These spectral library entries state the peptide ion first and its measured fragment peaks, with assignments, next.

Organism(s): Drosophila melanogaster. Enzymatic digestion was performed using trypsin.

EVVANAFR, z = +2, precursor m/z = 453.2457
110.073 14
112.088 3 Imm-R-NH3
115.088 2
120.082 8 Imm-F
129.104 9
130.088 3
136.078 6
138.093 5
143.120 11 internal-VA-CO
147.115 3
156.104 6
158.095 7 y1-NH3
169.100 2
171.115 8 internal-VA
171.152 3
175.121 26 y1
183.115 35
186.090 7 internal-AN
191.121 3 internal-AF-CO
194.118 5
201.126 80 a2
211.110 11 b2-H2O
215.141 3
219.116 3 internal-AF
223.145 23
229.121 19 b2
237.151 3
238.145 16
239.165 5
240.137 7
244.169 6
251.153 3
252.132 10
253.126 6
257.128 6 internal-ANA
268.158 5
282.186 5
285.159 7 internal-VAN
288.207 3
305.166 12 y2-NH3
310.180 13 b3-H2O
311.177 6
322.191 9 y2
339.166 5
355.159 5
356.198 5 internal-VANA
376.202 8 y3-NH3
378.697 5
382.214 8
393.229 18 y3
435.227 14
472.254 3
490.248 10 y4-NH3
507.274 46 y4
518.247 4
561.285 10 y5-NH3
578.311 100 y5
589.281 5
619.323 3
660.354 5 y6-NH3
662.330 4
677.380 87 y6
756.384 3
776.455 3 y7
Match confidence: near certain